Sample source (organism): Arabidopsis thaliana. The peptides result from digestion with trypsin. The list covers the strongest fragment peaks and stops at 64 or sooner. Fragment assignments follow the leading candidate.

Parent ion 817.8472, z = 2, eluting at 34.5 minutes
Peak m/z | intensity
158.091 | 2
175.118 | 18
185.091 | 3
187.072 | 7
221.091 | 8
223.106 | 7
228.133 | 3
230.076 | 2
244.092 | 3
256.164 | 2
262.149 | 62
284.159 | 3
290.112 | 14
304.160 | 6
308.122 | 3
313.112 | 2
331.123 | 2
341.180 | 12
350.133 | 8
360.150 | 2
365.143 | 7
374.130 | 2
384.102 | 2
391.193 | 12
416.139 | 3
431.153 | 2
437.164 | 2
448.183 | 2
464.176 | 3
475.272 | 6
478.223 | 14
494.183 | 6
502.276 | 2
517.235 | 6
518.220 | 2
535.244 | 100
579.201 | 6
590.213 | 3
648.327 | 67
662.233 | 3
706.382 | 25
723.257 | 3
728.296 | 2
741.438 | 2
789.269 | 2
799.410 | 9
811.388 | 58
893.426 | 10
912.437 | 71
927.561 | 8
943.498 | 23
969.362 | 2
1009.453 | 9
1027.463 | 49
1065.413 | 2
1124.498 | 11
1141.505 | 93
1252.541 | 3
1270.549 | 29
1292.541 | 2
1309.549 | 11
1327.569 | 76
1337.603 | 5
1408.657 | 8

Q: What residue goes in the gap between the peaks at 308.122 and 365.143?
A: gap=57.021; residue=glycine (G); residue mass=57.021

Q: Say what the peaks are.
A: 535.244 = y5 | 1141.505 = y10 | 1327.569 = y12 | 912.437 = y8 | 648.327 = y6 | 811.388 = y7 | 1027.463 = y9 | 1270.549 = y11 | 175.118 = y1 | 478.223 = y4 | 290.112 = b3-18 | 391.193 = y3 | 1309.549 = y12-18 | 1009.453 = y9-18 | 221.091 = internal YG | 350.133 = internal YGE | 365.143 = b4 | 187.072 = internal GE | 494.183 = b5 | 304.160 = y2 | 517.235 = y5-18 | 308.122 = b3 | 244.092 = internal EN | 416.139 = internal GEND | 590.213 = b6-18 | 1252.541 = y11-18 | 723.257 = b7 | 464.176 = internal YGEN | 158.091 = y1-17 | 437.164 = internal SYGE | 230.076 = internal ND | 331.123 = internal NDT | 313.112 = internal NDT-18 | 518.220 = y5-17

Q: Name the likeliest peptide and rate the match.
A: GSYGENDTYLGSSER
Estimated confidence: almost certain
Competing matches: none

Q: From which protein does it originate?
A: Protein FLX-like 3 (FLXL3, Q9C717), residues 250 to 264 (not unique: other genes encoding it, 1).

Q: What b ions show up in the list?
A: b3, b4, b5 and b7.

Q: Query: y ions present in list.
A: y1, y2, y3, y4, y5, y6, y7, y8, y9, y10, y11 and y12.

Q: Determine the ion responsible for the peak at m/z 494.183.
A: The peak at m/z 494.183 belongs to b5, i.e. the first 5 residues (GSYGE), charge 1+.